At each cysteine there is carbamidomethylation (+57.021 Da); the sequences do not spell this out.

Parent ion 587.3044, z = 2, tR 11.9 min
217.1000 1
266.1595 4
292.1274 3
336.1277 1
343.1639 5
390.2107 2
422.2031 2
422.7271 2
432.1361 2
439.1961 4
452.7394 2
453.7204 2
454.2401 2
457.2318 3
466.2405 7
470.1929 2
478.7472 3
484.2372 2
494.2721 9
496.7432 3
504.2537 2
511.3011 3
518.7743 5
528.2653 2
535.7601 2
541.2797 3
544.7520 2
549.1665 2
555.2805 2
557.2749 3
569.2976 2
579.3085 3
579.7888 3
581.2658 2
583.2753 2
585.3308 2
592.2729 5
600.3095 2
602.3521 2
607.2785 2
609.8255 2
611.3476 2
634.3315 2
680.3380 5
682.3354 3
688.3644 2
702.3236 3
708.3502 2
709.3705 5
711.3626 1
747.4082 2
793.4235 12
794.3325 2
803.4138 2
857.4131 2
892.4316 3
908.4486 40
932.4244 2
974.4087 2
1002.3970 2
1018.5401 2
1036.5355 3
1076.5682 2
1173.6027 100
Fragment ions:
  466.2405 y3 +YQR
  581.2658 y4 +D
  680.3380 y5 +V
  793.4235 y6 +I
  908.4486 y7 +D
  1036.5355 y8 +K
  518.7743 y8^2
  266.1595 b2 +HK
  494.2721 b4 +DI
  1018.5401 y8-H2O
  1173.6027 prec
Likeliest peptide: HKDIVDYQR
Match confidence: 99%
Modified residues: none; Formula: C51H80N16O16; Intensity explained: 60%; Bond coverage: 6 of 8; Protein: Oxygen-dependent coproporphyrinogen-III oxidase (hemF, Q57BW7); Order not shown by the fragments: Y7-R9

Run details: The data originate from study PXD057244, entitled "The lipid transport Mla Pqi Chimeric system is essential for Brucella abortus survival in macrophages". The sample derives from Brucella abortus. Sample conditions: material: cell lysate; extract: Strep-tag affinity pull-down of MpcA (MagStrep XT beads). The digesting enzyme was trypsin. The data come from timsTOF Pro.